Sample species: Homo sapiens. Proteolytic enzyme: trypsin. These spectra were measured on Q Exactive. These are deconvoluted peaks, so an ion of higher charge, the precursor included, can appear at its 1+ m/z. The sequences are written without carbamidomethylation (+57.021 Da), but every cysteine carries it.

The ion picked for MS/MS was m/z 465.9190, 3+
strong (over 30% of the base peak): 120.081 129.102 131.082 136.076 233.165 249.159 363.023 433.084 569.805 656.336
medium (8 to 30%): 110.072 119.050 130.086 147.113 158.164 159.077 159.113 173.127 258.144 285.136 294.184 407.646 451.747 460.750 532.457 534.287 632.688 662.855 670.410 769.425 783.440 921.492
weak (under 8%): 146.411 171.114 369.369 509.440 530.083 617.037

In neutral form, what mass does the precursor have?
From (m/z − 1.00728) × 3 we get 1394.735 Da.

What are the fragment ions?
ion	m/z
y1 +K	147.113
y2 +F	294.184
y6	783.440
y7(2+) +H	460.750
y8(2+) +F	534.287
y9(2+) +A	569.805
y11(2+) +SV	662.855
b2 +AS	159.077
b3 +V	258.144
y1-H2O	129.102
y1-NH3	130.086
y7-H2O(2+)	451.747
a2	131.082
immonium H	110.072
immonium F	120.081

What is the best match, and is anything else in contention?
ASVAFHTQLFFK
Reliability: almost certain

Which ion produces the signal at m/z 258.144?
The ion b3 gives the peak at m/z 258.144; it corresponds to the first 3 residues (ASV), charge 1+.

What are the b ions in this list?
b2 and b3.

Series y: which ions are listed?
y1, y2, y6, y7, y8, y9 and y11.